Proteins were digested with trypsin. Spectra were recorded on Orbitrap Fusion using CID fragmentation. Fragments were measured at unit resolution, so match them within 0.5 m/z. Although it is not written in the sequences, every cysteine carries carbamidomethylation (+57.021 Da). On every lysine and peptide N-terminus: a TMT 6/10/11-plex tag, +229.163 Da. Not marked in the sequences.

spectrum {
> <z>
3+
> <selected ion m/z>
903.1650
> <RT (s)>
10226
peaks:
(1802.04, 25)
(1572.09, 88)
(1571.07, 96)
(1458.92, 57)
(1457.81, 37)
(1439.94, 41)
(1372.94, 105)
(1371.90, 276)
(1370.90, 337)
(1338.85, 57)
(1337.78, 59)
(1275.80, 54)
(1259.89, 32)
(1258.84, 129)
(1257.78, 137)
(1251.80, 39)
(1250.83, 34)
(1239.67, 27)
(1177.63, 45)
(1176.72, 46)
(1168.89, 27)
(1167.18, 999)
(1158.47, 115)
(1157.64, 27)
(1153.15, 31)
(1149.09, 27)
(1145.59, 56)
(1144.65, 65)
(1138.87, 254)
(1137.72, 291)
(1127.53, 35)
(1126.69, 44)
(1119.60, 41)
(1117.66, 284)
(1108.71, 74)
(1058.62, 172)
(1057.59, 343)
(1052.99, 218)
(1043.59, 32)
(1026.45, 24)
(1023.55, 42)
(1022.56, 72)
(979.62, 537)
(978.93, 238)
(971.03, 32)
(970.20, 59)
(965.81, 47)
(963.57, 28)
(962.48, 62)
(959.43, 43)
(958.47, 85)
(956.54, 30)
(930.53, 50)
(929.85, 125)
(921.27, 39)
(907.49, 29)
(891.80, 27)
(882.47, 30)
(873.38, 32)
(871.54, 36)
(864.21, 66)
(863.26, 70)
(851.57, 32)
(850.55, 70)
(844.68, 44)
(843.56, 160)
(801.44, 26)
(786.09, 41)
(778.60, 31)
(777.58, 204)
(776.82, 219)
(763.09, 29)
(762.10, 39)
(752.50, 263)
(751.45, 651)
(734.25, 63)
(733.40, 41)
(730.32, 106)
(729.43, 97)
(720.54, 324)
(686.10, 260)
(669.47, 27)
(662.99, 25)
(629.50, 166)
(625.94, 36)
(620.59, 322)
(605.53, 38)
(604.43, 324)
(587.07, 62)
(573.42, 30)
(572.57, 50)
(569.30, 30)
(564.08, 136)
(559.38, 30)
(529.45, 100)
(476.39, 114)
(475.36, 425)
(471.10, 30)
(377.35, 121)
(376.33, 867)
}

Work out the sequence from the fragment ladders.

Precursor m/z 903.1650, charge 3+, neutral mass 2706.473 Da.

y ions: C-terminus first, starting mass water plus a proton (19.018):
y1 376.33: +357.31 = K(+229.16)
y2 475.36: +99.03 = V
y3 604.43: +129.07 = E
y4 751.45: +147.02 = F
y5 850.55: +99.10 = V
y7 1022.56: +172.01 = maybe A + T, or D + G; order not shown
y8 1137.72: +115.16 = D
y9 1250.83: +113.11 = L/I
y10 1337.78: +86.95 = S
Last y ion to whole peptide (MH+): 1369.70 = a gap that this step does not resolve

For the b series, read from the N-terminus and start from a proton (1.007):
b(n) 730.32: +729.31 = a gap that this step does not resolve
b(n) 843.56: +113.24 = L/I
b(n) 958.47: +114.91 = D
b(n) 1057.59: +99.12 = V
b(n) 1144.65: +87.06 = S
b(n) 1257.78: +113.13 = L/I
b(n) 1370.90: +113.12 = L/I
b(n) 1457.81: +86.91 = S
b(n) 1571.07: +113.26 = L/I

That gives [729.31]LDVSLLSLD[172.01]VFEVK; these steps do not settle the rest. L stands for leucine or isoleucine, which have the same mass.

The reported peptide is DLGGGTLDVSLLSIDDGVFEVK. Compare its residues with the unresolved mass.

729.31 = (+229.16)-DLGGGT (calculated 729.386)
172.01 = DG (calculated 172.048)
The whole peptide comes to 2706.473 Da, against 2706.473 measured.

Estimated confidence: 0.99
Peaks accounted for: 376.33 -> y1 | 751.45 -> y4 | 475.36 -> y2 | 1057.59 -> b9 | 1370.90 -> b12 | 604.43 -> y3 | 720.54 -> b13-18^2 | 620.59 -> b11-18^2 | 1137.72 -> y8 | 1371.90 -> b12 isotope | 752.50 -> y4 isotope | 686.10 -> b12^2 | 1138.87 -> y8 isotope | 978.93 -> b18^2 | 1052.99 -> b19^2 | 1058.62 -> b9 isotope | 629.50 -> b5 or b11^2 | 843.56 -> b7 | 1257.78 -> b11 | 1258.84 -> b11 isotope | 929.85 -> b17^2 | 377.35 -> y1 isotope | 476.39 -> y2 isotope | 730.32 -> b6 | 529.45 -> b9^2 | 729.43 -> b13^2 | 1571.07 -> b14 | 1572.09 -> b14 isotope | 958.47 -> b8 | 1022.56 -> y7 | 850.55 -> y5 | 1144.65 -> b10 | 1337.78 -> y10 | 1338.85 -> y10 isotope | 1145.59 -> b10 isotope | 930.53 -> a8 | 1126.69 -> b10-18 | 844.68 -> b7 isotope | 959.43 -> b8 isotope | 1023.55 -> y7 isotope | 1119.60 -> y8-18 | 786.09 -> b14^2 | 605.53 -> y3 isotope | 1457.81 -> b13 | 625.94 -> y9^2 | 1127.53 -> b10-18 isotope | 1250.83 -> y9 | 1043.59 -> b19-18^2 | 851.57 -> y5 isotope | 1157.64 -> b21-18^2 | 669.47 -> y10^2